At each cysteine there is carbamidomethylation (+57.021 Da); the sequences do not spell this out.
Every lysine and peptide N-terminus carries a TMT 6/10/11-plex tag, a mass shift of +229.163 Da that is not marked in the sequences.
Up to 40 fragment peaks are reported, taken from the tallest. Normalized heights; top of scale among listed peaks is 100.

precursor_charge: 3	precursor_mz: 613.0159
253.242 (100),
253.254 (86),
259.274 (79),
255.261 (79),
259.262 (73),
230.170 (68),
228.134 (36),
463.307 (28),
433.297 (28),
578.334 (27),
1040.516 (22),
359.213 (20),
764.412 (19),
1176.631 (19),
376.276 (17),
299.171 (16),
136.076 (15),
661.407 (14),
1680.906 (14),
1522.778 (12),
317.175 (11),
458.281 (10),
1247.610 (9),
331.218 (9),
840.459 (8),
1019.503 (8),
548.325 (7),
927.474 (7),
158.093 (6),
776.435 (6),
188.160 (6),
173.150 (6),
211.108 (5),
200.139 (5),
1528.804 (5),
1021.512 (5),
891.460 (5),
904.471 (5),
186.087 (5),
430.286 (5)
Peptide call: EVMKDDLDGK (confidence 0.99)
Mods: only the fixed ones
Explained intensity: 23%
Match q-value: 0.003
Species: Mytilus galloprovincialis
Residues whose order the peaks leave open: M3-K4
Identified fragments: tag ion 230.170 | a1 331.218 | b1 359.213 | y1 376.276 | a2 430.286 | y2 433.297 | b2 458.281 | y3 548.325 | y4 661.407 | y5 776.435 | y6 891.460 | b6 1176.631

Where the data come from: Origin (species): Mytilus galloprovincialis. Sample conditions: material: oocytes; multiplexed conditions: seawater control, DMSO 1.5 M, ethylene glycol 1.5 M, each cryoprotectant with flash freezing or monitored slow freezing; fraction: 3. Proteins were digested with trypsin. Acquisition was done on LTQ Orbitrap Elite.